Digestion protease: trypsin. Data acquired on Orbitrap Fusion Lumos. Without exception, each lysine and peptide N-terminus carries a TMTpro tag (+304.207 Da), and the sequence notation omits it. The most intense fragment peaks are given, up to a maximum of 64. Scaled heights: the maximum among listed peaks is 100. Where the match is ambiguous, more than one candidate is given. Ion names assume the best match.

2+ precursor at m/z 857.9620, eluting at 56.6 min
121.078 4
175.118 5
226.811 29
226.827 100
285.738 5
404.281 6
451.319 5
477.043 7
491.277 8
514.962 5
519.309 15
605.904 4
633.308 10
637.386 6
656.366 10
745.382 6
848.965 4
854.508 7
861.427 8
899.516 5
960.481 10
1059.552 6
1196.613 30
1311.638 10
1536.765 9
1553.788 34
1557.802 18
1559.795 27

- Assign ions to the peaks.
  175.118 y1 +R, 633.308 y6, 960.481 y9 +VVE, 1059.552 y10 +V, 1196.613 y11 +H, 1311.638 y12 +D, 404.281 b1 +V, 519.309 b2 +D, 656.366 b3 +H, 854.508 b5 +VV

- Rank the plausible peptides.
  VDHVVVEGTGGWR
Confidence: near certain

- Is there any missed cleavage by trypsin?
  No.

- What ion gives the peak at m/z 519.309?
  The ion at m/z 519.309 is b2, corresponding to the first 2 residues (VD), charge 1+.

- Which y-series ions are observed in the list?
  y1, y6, y9, y10, y11 and y12.